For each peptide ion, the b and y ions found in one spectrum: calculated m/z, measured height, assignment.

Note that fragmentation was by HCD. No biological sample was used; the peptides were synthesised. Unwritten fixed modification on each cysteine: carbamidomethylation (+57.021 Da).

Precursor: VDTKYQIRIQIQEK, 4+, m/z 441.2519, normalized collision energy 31
147.1128: 255 [y1], 215.1026: 73 [b2], 276.1554: 75 [y2]
373.2170: 16 [b9³⁺], 404.2140: 30 [y3], 457.7745: 29 [y7²⁺]
482.9524: 217 [y11³⁺], 496.2841: 12 [b12³⁺], 514.3166: 91 [y8²⁺]
516.6350: 457 [y12³⁺], 517.2980: 232 [y4], 554.9773: 957 [y13³⁺]
578.3458: 216 [y9²⁺], 659.8775: 1000 [y10²⁺], 723.9250: 228 [y11²⁺]
758.4407: 15 [y6], 774.4489: 34 [y12²⁺]

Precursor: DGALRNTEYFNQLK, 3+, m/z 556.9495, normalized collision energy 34
147.1128: 536 [y1], 173.0557: 1000 [b2], 244.0928: 449 [b3]
257.1426: 6 [b5²⁺], 260.1969: 343 [y2], 314.1641: 22 [b6²⁺]
325.1870: 75 [y5²⁺], 357.1768: 36 [b4], 364.6879: 106 [b7²⁺]
388.2554: 134 [y3], 406.7187: 78 [y6²⁺], 429.2092: 24 [b8²⁺]
502.2984: 485 [y4], 510.7409: 7 [b9²⁺], 513.2780: 116 [b5]
584.2751: 18 [b10²⁺], 627.3209: 134 [b6], 649.3668: 551 [y5]
656.8359: 111 [y10²⁺], 713.3779: 264 [y11²⁺], 728.3686: 162 [b7]
748.8964: 142 [y12²⁺], 777.4072: 97 [y13²⁺], 812.4301: 494 [y6]
857.4112: 293 [b8], 941.4727: 48 [y7], 1020.4745: 55 [b9]
1156.5634: 9 [y9], 1167.5430: 17 [b10]

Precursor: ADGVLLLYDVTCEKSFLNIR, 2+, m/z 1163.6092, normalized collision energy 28
175.1190: 337 [y1], 244.0928: 190 [b3], 343.1612: 548 [b4]
402.2459: 248 [y3], 456.2453: 720 [b5], 515.3300: 233 [y4]
569.3293: 1000 [b6], 634.3268: 50 [y10²⁺], 662.3984: 252 [y5]
682.4134: 521 [b7], 749.4304: 544 [y6], 822.9061: 66 [y13²⁺]
845.4767: 224 [b8], 877.5254: 288 [y7], 879.4482: 164 [y14²⁺]
935.9902: 152 [y15²⁺], 960.5037: 251 [b9], 992.5322: 160 [y16²⁺]
1006.5680: 187 [y8], 1059.5721: 155 [b10], 1166.5986: 234 [y9]
1267.6464: 472 [y10], 1366.7147: 304 [y11], 1481.7417: 313 [y12]
1644.8051: 234 [y13], 1757.8890: 67 [y14]

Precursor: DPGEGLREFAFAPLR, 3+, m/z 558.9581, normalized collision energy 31
175.1190: 78 [y1], 193.1315: 71 [y3²⁺], 213.0870: 210 [b2]
228.6501: 23 [y4²⁺], 270.1085: 148 [b3], 288.2030: 11 [y2]
302.1843: 34 [y5²⁺], 337.7029: 6 [y6²⁺], 363.1825: 12 [b7²⁺]
385.2558: 302 [y3], 399.1510: 107 [b4], 411.2371: 4 [y7²⁺]
427.7038: 48 [b8²⁺], 456.1725: 17 [b5], 456.2929: 200 [y4]
501.2380: 52 [b9²⁺], 536.7565: 85 [b10²⁺], 553.8089: 65 [y9²⁺]
569.2566: 8 [b6], 603.3613: 249 [y5], 610.3510: 60 [y10²⁺]
638.8617: 653 [y11²⁺], 645.8093: 10 [b12²⁺], 674.3984: 111 [y6]
703.3830: 238 [y12²⁺], 725.3577: 4 [b7], 731.8937: 1000 [y13²⁺]
750.8777: 3 [b14²⁺], 780.4201: 40 [y14²⁺], 821.4669: 20 [y7]
854.4003: 21 [b8], 950.5094: 13 [y8], 1001.4687: 12 [b9]
1072.5059: 33 [b10], 1219.5742: 5 [b11], 1290.6113: 3 [b12]

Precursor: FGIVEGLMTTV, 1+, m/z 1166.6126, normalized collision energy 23
546.2922: 151 [b5], 621.3276: 338 [y6], 716.3978: 804 [b7]
750.3702: 392 [y7], 847.4382: 793 [b8], 948.4859: 1000 [b9]
1049.5336: 856 [b10]

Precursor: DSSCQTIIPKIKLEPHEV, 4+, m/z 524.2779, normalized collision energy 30
118.0863: 324 [y1], 203.0663: 220 [b2], 247.1288: 34 [y2]
384.1878: 31 [y3], 397.2362: 180 [y10³⁺], 434.9308: 51 [y11³⁺]
481.2405: 235 [y4], 506.3081: 110 [y13³⁺], 546.8242: 39 [y9²⁺]
548.9943: 69 [y14³⁺], 595.3506: 1000 [y10²⁺], 602.3378: 306 [y15³⁺]
631.3485: 335 [y16³⁺], 651.8926: 369 [y11²⁺], 660.3592: 79 [y17³⁺]
679.2352: 42 [b6], 708.4347: 150 [y12²⁺], 723.3672: 56 [y6]
758.9585: 298 [y13²⁺], 822.9878: 173 [y14²⁺], 851.4622: 68 [y7]
964.5462: 64 [y8], 1189.6940: 75 [y10]

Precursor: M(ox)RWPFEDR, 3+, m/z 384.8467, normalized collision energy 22
152.5755: 4 [b2²⁺], 175.1190: 212 [y1], 210.0979: 11 [y3²⁺]
245.6152: 93 [b3²⁺], 290.1459: 211 [y2], 294.1416: 115 [b4²⁺]
304.1438: 76 [b2], 332.1585: 319 [y5²⁺], 367.6758: 15 [b5²⁺]
419.1885: 1000 [y3], 425.1981: 13 [y6²⁺], 432.1971: 9 [b6²⁺]
490.2231: 401 [b3], 503.2487: 71 [y7²⁺], 566.2569: 512 [y4]
663.3097: 159 [y5], 734.3443: 31 [b5], 849.3890: 4 [y6]

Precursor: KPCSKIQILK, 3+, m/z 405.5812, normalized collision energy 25
147.1128: 130 [y1], 226.1550: 25 [b2], 251.1734: 4 [y4²⁺]
260.1969: 55 [y2], 301.1600: 4 [b5²⁺], 307.7154: 33 [y5²⁺]
357.7020: 28 [b6²⁺], 373.2809: 42 [y3], 386.1856: 8 [b3]
415.2789: 8 [y7²⁺], 421.7313: 18 [b7²⁺], 473.2177: 29 [b4]
478.2733: 98 [b8²⁺], 495.2943: 101 [y8²⁺], 501.3395: 75 [y4]
534.8154: 87 [b9²⁺], 543.8206: 1000 [y9²⁺], 601.3126: 54 [b5]
614.4236: 51 [y5], 714.3967: 4 [b6], 742.5186: 8 [y6]
829.5505: 50 [y7], 842.4553: 10 [b7], 955.5394: 8 [b8]
989.5812: 35 [y8]

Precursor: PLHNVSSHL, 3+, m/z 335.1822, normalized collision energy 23
132.1019: 133 [y1], 174.6051: 123 [b3²⁺], 211.1441: 18 [b2]
222.1161: 17 [y4²⁺], 231.6266: 383 [b4²⁺], 269.1608: 325 [y2]
271.6503: 29 [y5²⁺], 281.1608: 103 [b5²⁺], 324.6768: 26 [b6²⁺]
328.6718: 8 [y6²⁺], 348.2030: 329 [b3], 356.1928: 204 [y3]
368.1928: 8 [b7²⁺], 397.2012: 208 [y7²⁺], 436.7223: 82 [b8²⁺]
443.2249: 1000 [y4], 453.7432: 364 [y8²⁺], 462.2459: 359 [b4]
542.2933: 159 [y5], 561.3143: 43 [b5], 648.3464: 20 [b6]
656.3362: 168 [y6], 735.3784: 72 [b7], 793.3951: 9 [y7]

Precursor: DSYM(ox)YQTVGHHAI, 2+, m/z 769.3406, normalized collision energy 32
132.1019: 24 [y1], 203.0663: 152 [b2], 203.1390: 107 [y2]
340.1979: 943 [y3], 366.1296: 846 [b3], 477.2568: 293 [y4]
513.1650: 753 [b4], 513.2618: 89 [y9²⁺], 534.2783: 836 [y5]
586.7795: 240 [y10²⁺], 633.3467: 425 [y6], 668.3112: 262 [y11²⁺]
676.2283: 170 [b5], 703.7933: 50 [b12²⁺], 711.8271: 70 [y12²⁺]
734.3944: 921 [y7], 862.4530: 371 [y8], 1025.5164: 1000 [y9]
1172.5518: 177 [y10]

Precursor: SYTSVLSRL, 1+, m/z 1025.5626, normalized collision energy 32
251.1026: 273 [b2], 288.2030: 162 [y2], 352.1503: 290 [b3]
375.2350: 185 [y3], 439.1823: 315 [b4], 488.3191: 167 [y4]
538.2507: 329 [b5], 587.3875: 130 [y5], 651.3348: 218 [b6]
674.4196: 137 [y6], 738.3668: 91 [b7], 775.4672: 98 [y7]
894.4680: 1000 [b8]